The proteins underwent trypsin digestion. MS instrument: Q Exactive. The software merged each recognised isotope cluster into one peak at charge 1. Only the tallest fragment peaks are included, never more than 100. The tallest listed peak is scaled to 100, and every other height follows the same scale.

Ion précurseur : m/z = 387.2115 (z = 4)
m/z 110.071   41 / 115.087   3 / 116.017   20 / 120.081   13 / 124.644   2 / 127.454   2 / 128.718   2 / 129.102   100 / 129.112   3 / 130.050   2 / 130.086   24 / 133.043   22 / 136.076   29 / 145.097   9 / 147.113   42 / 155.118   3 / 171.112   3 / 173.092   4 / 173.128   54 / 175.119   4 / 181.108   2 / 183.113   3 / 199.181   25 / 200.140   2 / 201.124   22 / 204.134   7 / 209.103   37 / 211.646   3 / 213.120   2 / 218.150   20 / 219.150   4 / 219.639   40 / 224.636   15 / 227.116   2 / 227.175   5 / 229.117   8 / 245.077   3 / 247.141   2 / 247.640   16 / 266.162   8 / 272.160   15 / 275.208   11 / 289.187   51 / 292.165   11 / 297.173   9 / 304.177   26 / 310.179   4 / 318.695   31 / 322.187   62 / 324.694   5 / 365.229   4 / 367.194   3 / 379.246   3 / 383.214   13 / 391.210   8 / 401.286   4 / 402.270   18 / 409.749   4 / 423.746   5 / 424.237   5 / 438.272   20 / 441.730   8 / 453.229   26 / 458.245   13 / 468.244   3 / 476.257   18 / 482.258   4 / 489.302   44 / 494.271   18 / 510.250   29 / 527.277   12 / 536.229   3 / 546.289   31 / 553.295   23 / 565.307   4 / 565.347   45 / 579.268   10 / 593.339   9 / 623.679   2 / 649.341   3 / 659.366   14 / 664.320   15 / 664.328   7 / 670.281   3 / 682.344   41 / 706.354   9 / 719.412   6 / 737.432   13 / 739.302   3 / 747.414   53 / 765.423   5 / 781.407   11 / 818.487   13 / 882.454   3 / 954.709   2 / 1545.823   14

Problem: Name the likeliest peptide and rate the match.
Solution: {"HKLDVATVEDYKK": 0.99}

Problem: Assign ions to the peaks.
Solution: 129.10 = y1-H2O+, 747.41 = b7-H2O+, 565.35 = a5+, 147.11 = y1+, 110.07 = Imm-H, 682.34 = y5+, 219.64 = y3++, 136.08 = Imm-Y, 130.09 = y1-NH3+, 553.30 = y4+, 438.27 = y3+, 494.27 = b4+, 476.26 = b4-H2O+, 247.64 = b4++, 272.16 = int(VAT), 1545.82 = p+, 383.21 = b7++, 737.43 = a7+, 275.21 = y2+, 781.41 = y6+, 297.17 = b5++, 593.34 = b5+, 441.73 = y7++, 391.21 = y6++, 266.16 = b2+, 664.33 = y5-H2O+, 424.24 = b8-NH3++, 765.42 = b7+, 423.75 = b8-H2O++, 882.45 = y7+, 379.25 = b3+, 468.24 = y8-H2O++

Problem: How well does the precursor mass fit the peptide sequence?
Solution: Since the calculated m/z is 387.2122, the error works out to -1.9 ppm.

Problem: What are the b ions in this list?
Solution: b2, b3, b4, b5 and b7.

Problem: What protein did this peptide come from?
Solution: T-complex protein 1 subunit epsilon (NEMVEDRAFT_v1g233945, A7RGP0), residues 270 to 282 (other genes whose proteins hold it: 1).

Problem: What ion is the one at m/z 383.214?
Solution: For m/z 383.214, the assignment is b7++: the first 7 residues (HKLDVAT), charge 2+.